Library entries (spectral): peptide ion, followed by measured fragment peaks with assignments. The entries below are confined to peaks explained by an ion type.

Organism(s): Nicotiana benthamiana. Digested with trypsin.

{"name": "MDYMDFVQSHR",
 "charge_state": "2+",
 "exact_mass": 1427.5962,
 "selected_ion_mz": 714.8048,
 "mass_to_charge": [888.431, 626.339, 773.402, 1019.475, 527.274, 410.139, 656.204, 312.175, 1182.523, 638.185, 705.792, 591.771, 871.409, 1165.510, 279.097, 609.320, 509.255, 1030.404, 1297.566],
 "intensity": [100, 87, 86, 67, 47, 34, 24, 16, 13, 13, 12, 12, 11, 11, 10, 10, 9, 4, 4],
 "ann": ["y7+", "y5+", "y6+", "y8+", "y4+", "b3+", "b5+", "y2+", "y9+", "b5-H2O+", "parent-H2O++", "y9++", "y7-NH3+", "y9-NH3+", "int DY", "y5-NH3+", "y4-H2O+", "b8+", "y10+"]}
Confidence: 99%

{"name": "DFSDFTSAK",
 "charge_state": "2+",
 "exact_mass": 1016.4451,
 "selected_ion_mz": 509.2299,
 "mass_to_charge": [755.358, 553.298, 235.107, 612.237, 668.336, 500.217, 465.161, 451.712],
 "intensity": [100, 17, 9, 9, 7, 7, 4, 1],
 "ann": ["y7+", "y5+", "a2+", "b5+", "y6+", "parent-H2O++", "b4+", "y8++"]}
Confidence: 99%

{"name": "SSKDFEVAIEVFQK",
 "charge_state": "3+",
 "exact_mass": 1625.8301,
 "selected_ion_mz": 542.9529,
 "mass_to_charge": [650.353, 763.429, 834.473, 694.304, 793.369, 864.406, 521.308, 632.341, 977.492, 537.269, 422.238, 633.322, 933.524, 1106.526, 775.368, 413.237, 547.253, 418.186],
 "intensity": [100, 81, 77, 62, 57, 36, 25, 9, 8, 6, 6, 5, 5, 5, 5, 5, 4, 3],
 "ann": ["y5+", "y6+", "y7+", "b6+", "b7+", "b8+", "y4+", "y5-H2O+", "b9+", "parent-NH3+++", "y3+", "y5-NH3+", "y8+", "b10+", "b7-H2O+", "int EVAI", "b5-H2O+", "b4+"]}
Confidence: 99%

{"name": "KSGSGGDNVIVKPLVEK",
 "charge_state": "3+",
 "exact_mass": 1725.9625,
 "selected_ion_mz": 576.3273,
 "mass_to_charge": [1726.965, 585.357, 802.369, 925.599, 703.303, 1598.878, 812.518, 713.460, 686.278, 570.659, 667.865, 676.884, 756.422, 774.376, 1014.512, 589.261, 1138.698, 695.448, 727.919, 620.348, 784.356],
 "intensity": [100, 19, 16, 14, 13, 12, 10, 8, 5, 4, 4, 3, 2, 2, 2, 2, 2, 2, 2, 2, 1],
 "ann": ["parent+", "y5+", "b9+", "y8+", "b8+", "y16+", "y7+", "y6+", "b8-NH3+", "parent-NH3+++", "b14-H2O++", "b14++", "y15++", "a9+", "b11+", "b7+", "y10+", "y6-H2O+", "y14++", "b13++", "b9-H2O+"]}
Confidence: 99%

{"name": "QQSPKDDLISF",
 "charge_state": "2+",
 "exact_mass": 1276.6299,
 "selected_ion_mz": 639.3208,
 "mass_to_charge": [895.418, 682.377, 884.448, 912.444, 782.345, 630.321, 781.353, 240.096, 253.118, 1007.506, 894.422, 552.283, 1021.506, 666.308, 684.328, 1025.545, 630.815, 1112.576, 934.474],
 "intensity": [100, 79, 47, 37, 32, 26, 26, 25, 25, 23, 22, 21, 15, 15, 13, 6, 6, 5, 3],
 "ann": ["b8-NH3+", "int PKDDLI", "a8+", "b8+", "b7-NH3+", "parent-H2O++", "b7-H2O+", "b2-NH3+", "y2+", "b9-H2O+", "b8-H2O+", "b5-NH3+", "y9+", "b6-H2O+", "b6+", "b9+", "parent-NH3++", "b10+", "y8+"]}
Confidence: 99%